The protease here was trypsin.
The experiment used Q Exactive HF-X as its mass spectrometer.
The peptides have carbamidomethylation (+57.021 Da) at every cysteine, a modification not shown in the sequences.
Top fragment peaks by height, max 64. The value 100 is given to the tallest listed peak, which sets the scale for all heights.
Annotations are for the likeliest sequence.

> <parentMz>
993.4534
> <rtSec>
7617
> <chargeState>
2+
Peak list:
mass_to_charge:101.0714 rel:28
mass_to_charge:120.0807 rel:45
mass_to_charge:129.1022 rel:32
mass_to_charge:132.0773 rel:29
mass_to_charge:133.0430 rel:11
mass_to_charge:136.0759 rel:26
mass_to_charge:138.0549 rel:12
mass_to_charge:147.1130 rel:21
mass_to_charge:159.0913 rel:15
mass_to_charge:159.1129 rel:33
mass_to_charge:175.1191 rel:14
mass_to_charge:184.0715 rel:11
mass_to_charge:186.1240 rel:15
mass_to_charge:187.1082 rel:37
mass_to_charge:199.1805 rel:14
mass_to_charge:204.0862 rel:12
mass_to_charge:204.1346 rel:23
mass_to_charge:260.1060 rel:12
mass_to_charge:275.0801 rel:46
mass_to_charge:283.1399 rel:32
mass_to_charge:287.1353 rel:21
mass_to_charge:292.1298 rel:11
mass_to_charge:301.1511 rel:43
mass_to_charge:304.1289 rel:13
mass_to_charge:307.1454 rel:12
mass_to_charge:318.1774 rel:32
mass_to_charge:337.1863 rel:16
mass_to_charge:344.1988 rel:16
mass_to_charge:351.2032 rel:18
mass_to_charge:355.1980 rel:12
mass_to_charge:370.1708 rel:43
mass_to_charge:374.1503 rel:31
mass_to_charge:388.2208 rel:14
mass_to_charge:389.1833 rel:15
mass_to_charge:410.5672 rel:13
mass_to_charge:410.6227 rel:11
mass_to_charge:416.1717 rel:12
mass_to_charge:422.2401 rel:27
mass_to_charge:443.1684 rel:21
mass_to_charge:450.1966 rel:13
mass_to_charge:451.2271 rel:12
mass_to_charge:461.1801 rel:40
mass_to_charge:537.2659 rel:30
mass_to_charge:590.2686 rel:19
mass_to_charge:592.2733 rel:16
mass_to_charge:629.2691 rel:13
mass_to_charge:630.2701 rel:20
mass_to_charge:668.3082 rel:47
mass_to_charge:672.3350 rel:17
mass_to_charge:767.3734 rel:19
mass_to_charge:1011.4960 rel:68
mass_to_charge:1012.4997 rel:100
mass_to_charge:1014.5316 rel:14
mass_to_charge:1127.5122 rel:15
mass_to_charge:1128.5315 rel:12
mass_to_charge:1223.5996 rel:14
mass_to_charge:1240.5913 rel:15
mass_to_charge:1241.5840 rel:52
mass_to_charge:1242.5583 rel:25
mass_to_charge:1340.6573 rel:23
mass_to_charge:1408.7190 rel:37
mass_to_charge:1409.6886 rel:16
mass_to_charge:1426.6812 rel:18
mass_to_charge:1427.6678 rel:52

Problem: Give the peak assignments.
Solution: [(120.08, "F immonium"), (129.10, "y1-H2O"), (133.04, "C(cam) immonium"), (147.11, "y1"), (159.11, "a2"), (186.12, "y2-H2O"), (187.11, "b2"), (204.13, "y2"), (283.14, "b3-H2O"), (301.15, "b3"), (344.20, "int(PFV)"), (351.20, "y3"), (374.15, "int(VNC)"), (422.24, "y4"), (443.17, "b4-H2O"), (461.18, "b4"), (537.27, "y5"), (590.27, "int(PFVMD)"), (629.27, "b6-H2O"), (668.31, "y6"), (767.37, "y7"), (1011.50, "y9"), (1426.68, "y13")]

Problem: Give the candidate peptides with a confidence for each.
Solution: SVNCVSVNDPFVMDAFGK (prob. 0.99)

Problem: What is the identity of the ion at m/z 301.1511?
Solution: At m/z 301.1511: b3, corresponding to the first 3 residues (SVN), charge 1+.

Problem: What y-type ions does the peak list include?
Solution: y1, y2, y3, y4, y5, y6, y7, y9 and y13.